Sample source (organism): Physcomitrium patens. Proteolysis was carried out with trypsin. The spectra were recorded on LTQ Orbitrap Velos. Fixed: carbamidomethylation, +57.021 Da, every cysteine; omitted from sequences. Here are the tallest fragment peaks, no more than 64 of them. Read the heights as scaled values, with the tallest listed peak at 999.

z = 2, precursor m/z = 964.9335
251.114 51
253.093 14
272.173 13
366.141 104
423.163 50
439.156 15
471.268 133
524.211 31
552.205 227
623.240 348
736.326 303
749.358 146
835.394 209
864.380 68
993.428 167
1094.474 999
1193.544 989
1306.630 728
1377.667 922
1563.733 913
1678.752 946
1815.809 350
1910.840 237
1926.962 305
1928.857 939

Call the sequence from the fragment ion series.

The neutral mass is 1927.852 Da for the 2+ precursor at m/z 964.9335.

The y-ion series, read from the C-terminus, with a start of 19.018 (water plus a proton):
y2 272.173: +253.155 = possibly P + R (order not shown)
y4 471.268: +199.095 = possibly A + Q (order not shown)
y6 749.358: +278.090 = possibly D + Y, or F + M, or M + M(+15.99) (order not shown)
y7 864.380: +115.022 = D
y8 993.428: +129.048 = E
y9 1094.474: +101.046 = T
y10 1193.544: +99.070 = V
y11 1306.630: +113.086 = L/I
y12 1377.667: +71.037 = A
y ion 1563.733: +186.066 = possibly W, or A + D, or E + G (order not shown)
y ion 1678.752: +115.019 = D
y ion 1815.809: +137.057 = H
What is left from the last y ion to MH+: 113.05 = A with the terminal +42.01

Starting from a proton (1.007), the b series reads from the N-terminus:
b2 251.114: +250.107 = possibly S + Y (order not shown)
b3 366.141: +115.027 = D
b4 423.163: +57.022 = G
b5 552.205: +129.042 = E
b6 623.240: +71.035 = A
b7 736.326: +113.086 = L/I
b8 835.394: +99.068 = V

That gives (+42.01)-AHDGEALVTED[278.090 Da][199.095 Da][253.155 Da]; these steps do not settle the rest. Each L may be isoleucine.

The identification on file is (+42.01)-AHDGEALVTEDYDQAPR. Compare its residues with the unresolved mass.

278.090: YD, 278.090 by calculation
199.095: QA, 199.096 by calculation
253.155: PR, 253.154 by calculation
Total: 1927.855 Da calculated, 1927.852 Da from the precursor.

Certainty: confident, 99%
Peak labels: 1094.474 [y9], 1193.544 [y10], 1678.752 [y15], 1928.857 [prec], 1377.667 [y12], 1563.733 [y14], 1306.630 [y11], 1815.809 [y16], 623.240 [b6], 736.326 [b7], 552.205 [b5], 835.394 [b8], 993.428 [y8], 749.358 [y6], 471.268 [y4], 366.141 [b3], 864.380 [y7], 251.114 [b2], 423.163 [b4], 524.211 [a5], 439.156 [int(HDGE)], 253.093 [int(HD)], 272.173 [y2]